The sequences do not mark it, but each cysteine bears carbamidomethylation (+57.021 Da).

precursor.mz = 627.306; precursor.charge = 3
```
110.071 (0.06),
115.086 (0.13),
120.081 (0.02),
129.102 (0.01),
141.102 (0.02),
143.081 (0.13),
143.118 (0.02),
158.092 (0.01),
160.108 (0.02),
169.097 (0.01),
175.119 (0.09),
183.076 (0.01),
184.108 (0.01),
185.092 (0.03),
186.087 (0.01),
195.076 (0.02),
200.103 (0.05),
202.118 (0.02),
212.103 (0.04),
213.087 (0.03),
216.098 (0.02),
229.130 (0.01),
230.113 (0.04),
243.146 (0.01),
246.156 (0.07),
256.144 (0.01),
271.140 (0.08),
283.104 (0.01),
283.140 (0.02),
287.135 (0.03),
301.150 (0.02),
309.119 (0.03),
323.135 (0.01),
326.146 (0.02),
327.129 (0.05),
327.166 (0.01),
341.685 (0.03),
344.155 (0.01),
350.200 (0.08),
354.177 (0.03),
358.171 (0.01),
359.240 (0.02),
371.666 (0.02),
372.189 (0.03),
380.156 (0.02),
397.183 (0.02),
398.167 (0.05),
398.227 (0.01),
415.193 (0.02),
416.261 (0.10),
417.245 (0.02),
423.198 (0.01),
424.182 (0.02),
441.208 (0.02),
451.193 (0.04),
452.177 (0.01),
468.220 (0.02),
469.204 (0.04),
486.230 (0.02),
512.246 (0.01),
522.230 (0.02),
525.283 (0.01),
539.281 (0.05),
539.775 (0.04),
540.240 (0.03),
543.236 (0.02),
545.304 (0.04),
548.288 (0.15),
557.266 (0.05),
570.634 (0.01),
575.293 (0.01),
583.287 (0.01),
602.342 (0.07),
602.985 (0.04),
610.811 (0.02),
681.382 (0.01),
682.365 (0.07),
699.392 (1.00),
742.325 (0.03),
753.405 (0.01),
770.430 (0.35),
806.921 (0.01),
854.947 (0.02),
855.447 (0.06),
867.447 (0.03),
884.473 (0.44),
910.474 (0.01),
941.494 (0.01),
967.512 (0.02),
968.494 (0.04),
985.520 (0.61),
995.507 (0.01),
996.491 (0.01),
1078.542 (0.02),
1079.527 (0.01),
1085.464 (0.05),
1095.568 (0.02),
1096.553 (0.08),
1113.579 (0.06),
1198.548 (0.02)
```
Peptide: AHRDFDVEDLHQLER (90%)
Modified residues: none; Chemical formula: C80H122N26O27; Theoretical neutral mass: 1878.8973 Da; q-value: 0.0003; Species: Bos taurus; Residues whose order the peaks leave open: A1-D6, V7-E8, L13-E14
Marked peaks:
* 110.071 = Imm-H
* 120.081 = Imm-F
* 158.092 = y_1-NH3
* 175.119 = y_1
* 287.135 = y_2-NH3
* 341.685 = y_5²⁺
* 371.666 = b_6²⁺
* 398.227 = y_6²⁺
* 417.245 = y_3
* 543.236 = b_9²⁺
* 545.304 = y_4
* 682.365 = y_5
* 742.325 = b_6
* 910.474 = y_7
* 1085.464 = b_9
* 1198.548 = b_10

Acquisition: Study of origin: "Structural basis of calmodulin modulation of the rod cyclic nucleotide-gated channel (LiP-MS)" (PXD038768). The sample was obtained from Bos taurus. Limited proteolysis coupled to mass spectrometry (LiP-MS) was used to map structural changes in the rod cyclic nucleotide-gated channel when it binds calmodulin, directly in native bovine rod outer segment membranes. Membrane suspensions were incubated with increasing amounts of calmodulin (0-3 ug) and briefly digested with proteinase K (LiP), or mock-treated with water as trypsin-only controls, in quadruplicates. Sample conditions: material: rod outer segment membranes. Proteolytic enzyme: trypsin. MS2 spectra: HCD, acquired on Orbitrap Exploris 480.